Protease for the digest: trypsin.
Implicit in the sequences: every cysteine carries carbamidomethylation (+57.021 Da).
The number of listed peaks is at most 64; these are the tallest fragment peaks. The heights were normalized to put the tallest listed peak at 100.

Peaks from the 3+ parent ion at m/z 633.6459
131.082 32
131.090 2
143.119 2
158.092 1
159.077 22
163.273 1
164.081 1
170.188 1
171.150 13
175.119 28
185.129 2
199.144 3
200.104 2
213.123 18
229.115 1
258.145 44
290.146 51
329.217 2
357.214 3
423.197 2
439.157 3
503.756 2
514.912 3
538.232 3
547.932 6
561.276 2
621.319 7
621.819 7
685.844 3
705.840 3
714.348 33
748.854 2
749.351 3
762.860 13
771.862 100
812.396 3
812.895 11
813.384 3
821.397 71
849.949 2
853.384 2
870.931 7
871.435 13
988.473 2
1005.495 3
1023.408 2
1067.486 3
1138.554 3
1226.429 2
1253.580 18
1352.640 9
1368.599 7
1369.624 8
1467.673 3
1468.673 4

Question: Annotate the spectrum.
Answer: a2 at 131.082, y1-NH3 at 158.092, b2 at 159.077, internal-VV-CO at 171.150, y1 at 175.119, internal-VV at 199.144, b3 at 258.145, y2 at 290.146, a4 at 329.217, b4 at 357.214, internal-GEHV at 423.197, internal-N[Deamidated]GEH at 439.157, y14(3+) at 547.932, y4 at 561.276, y10(2+) at 621.319, y10(2+) iso1 at 621.819, y11(2+) at 685.844, y12-NH3(2+) at 705.840, y12(2+) at 714.348, y13-H2O(2+) at 762.860, y13(2+) at 771.862, y14-H2O(2+) at 812.396, y14(2+) at 821.397, y15(2+) at 870.931, y15(2+) iso1 at 871.435, y8-NH3 at 988.473, y8 at 1005.495

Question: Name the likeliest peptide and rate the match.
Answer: SAVVN[Deamidated]GEHVTITERDDR, probability 99%